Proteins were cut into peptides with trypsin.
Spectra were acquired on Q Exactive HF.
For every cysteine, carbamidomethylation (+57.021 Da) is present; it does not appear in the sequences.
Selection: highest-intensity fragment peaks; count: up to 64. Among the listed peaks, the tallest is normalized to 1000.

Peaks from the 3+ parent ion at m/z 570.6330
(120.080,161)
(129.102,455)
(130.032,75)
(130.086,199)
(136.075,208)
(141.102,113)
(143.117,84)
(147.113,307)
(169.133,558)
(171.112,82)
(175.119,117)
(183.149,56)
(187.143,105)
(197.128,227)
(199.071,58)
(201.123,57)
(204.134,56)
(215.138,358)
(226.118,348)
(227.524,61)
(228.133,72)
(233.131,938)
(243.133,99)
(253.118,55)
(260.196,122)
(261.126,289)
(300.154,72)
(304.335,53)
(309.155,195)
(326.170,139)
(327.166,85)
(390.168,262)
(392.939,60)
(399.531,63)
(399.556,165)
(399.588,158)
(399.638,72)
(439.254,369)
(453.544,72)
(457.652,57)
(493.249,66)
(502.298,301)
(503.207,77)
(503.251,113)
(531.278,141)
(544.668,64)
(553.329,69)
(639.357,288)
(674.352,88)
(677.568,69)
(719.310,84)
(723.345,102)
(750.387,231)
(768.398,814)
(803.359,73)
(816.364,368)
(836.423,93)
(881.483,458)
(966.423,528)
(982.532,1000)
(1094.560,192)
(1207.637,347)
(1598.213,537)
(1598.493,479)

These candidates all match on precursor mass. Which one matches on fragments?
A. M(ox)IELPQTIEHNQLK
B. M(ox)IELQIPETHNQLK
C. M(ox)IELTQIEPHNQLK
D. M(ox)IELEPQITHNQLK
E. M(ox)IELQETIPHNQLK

The answer is A. Number of matched b and y ions: 11 for A, 8 for B, 8 for C, 8 for D and 8 for E.

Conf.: very strong
Peak identities: 982.532 y8 | 233.131 a2 | 768.398 y6 | 881.483 y7 | 129.102 y1-H2O | 439.254 b4-CH4SO | 215.138 TI internal | 226.118 PQ internal | 1207.637 y10 | 147.113 y1 | 502.298 y4 | 261.126 b2 | 639.357 y5 | 390.168 b3 | 750.387 y6-H2O | 197.128 b2-CH4SO | 130.086 y1-NH3 | 309.155 PQT-H2O internal | 326.170 b3-CH4SO | 260.196 y2 | 503.251 b4 | 187.143 TI-CO internal | 243.133 IE internal | 327.166 PQT internal | 493.249 HNQL internal